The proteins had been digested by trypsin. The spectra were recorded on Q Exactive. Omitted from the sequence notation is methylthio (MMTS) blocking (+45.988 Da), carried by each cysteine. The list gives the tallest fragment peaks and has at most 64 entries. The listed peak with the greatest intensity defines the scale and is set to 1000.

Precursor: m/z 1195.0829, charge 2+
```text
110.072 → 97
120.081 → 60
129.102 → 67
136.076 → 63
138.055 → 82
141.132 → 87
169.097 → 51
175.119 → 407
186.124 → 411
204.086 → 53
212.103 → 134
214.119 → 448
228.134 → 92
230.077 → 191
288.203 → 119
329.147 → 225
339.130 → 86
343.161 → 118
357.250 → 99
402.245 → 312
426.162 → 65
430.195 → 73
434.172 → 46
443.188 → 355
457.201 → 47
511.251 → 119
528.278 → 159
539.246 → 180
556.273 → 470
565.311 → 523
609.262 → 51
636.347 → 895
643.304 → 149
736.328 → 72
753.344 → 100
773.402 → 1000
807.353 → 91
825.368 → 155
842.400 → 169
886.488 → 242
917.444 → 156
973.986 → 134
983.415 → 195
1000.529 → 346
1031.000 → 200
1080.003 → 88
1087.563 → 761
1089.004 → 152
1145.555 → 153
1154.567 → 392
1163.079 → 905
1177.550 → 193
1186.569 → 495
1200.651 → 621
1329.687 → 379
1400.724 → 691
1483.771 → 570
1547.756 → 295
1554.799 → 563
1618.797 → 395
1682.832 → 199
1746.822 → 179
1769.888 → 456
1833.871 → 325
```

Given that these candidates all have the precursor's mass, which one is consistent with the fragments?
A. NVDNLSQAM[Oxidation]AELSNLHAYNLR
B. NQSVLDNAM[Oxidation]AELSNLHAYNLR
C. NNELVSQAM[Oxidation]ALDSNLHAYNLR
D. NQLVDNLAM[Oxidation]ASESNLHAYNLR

Option: A; peptide: NVDNLSQAM[Oxidation]AELSNLHAYNLR. How many b and y ions match? 24 for A, 15 for B, 9 for C and 9 for D.

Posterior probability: 99%
Labelled peaks:
  773.40 y(6)
  1163.08 parent-CH4SO++
  636.35 y(5)
  1087.56 y(9)
  1400.72 y(12)
  1200.65 y(10)
  1483.77 y(13)-CH4SO
  1554.80 y(14)-CH4SO
  565.31 y(4)
  1186.57 parent-NH3++
  556.27 b(5)
  1769.89 y(16)-CH4SO
  214.12 b(2)
  186.12 a(2)
  175.12 y(1)
  1618.80 y(14)
  1329.69 y(11)
  443.19 b(4)
  1000.53 y(8)
  1833.87 y(16)
  402.25 y(3)
  1547.76 y(13)
  886.49 y(7)
  329.15 b(3)
  1031.00 y(18)++
  230.08 internal DN
  539.25 b(5)-NH3
  842.40 b(8)
  528.28 a(5)
  917.44 y(16)++
  825.37 b(8)-NH3
  643.30 b(6)
  973.99 y(17)++
  288.20 y(2)
  343.16 internal DNL
  753.34 b(7)-H2O
  110.07 immonium H
  228.13 internal NL
  1080.00 y(19)-NH3++
  430.20 internal DNLS
  426.16 b(4)-NH3
  136.08 immonium Y
  434.17 internal SQAM[Oxidation]